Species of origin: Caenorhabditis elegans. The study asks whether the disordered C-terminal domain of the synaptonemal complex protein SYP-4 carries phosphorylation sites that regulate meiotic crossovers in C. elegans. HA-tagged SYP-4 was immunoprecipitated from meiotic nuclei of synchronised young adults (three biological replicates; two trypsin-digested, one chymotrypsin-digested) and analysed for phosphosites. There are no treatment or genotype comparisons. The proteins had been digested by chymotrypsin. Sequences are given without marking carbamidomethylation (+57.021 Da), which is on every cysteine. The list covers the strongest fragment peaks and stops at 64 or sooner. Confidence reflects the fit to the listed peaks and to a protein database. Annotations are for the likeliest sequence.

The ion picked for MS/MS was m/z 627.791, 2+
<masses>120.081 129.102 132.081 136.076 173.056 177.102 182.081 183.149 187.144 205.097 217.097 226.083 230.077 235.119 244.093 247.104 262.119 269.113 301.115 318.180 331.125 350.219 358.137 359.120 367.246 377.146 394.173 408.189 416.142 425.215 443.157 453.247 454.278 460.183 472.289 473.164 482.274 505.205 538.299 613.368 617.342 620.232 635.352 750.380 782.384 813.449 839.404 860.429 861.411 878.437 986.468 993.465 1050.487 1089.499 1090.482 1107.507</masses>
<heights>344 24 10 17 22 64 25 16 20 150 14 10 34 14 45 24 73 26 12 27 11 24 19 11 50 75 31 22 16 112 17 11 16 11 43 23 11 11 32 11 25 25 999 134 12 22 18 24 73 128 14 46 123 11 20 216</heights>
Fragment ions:
182.081	y1 +Y
269.113	y2 +S
425.215	y3 +R
538.299	y4 +I
635.352	y5 +P
318.180	y5++
750.380	y6 +D
878.437	y7 +Q
993.465	y8 +D
1050.487	y9 +G
1107.507	y10 +G
205.097	b2 +FG
262.119	b3 +G
377.146	b4 +D
505.205	b5 +Q
620.232	b6 +D
986.468	b9 +PIR
408.189	y3-NH3
617.342	y5-H2O
860.429	y7-H2O
861.411	y7-NH3
1089.499	y10-H2O
1090.482	y10-NH3
177.102	a2
173.056	internal GD
230.077	internal GGD
244.093	internal DQ
301.115	internal GDQ
358.137	internal GGDQ
359.120	internal DQD
367.246	internal PIR
416.142	internal GDQD
454.278	internal PIRS
482.274	internal DPIR
120.081	Imm-F
136.076	Imm-Y
Suggested sequence: FGGDQDPIRSY (prob. 99%)
Elemental formula: C55H79N15O19
Calculated mass: 1253.5677 Da
Matched intensity: 89%
Backbone bonds with an ion: 10 of 10
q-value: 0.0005
From protein: DAZ protein 1 (daz-1, Q20870)
Organism: Caenorhabditis elegans
Residues the ladder does not order: none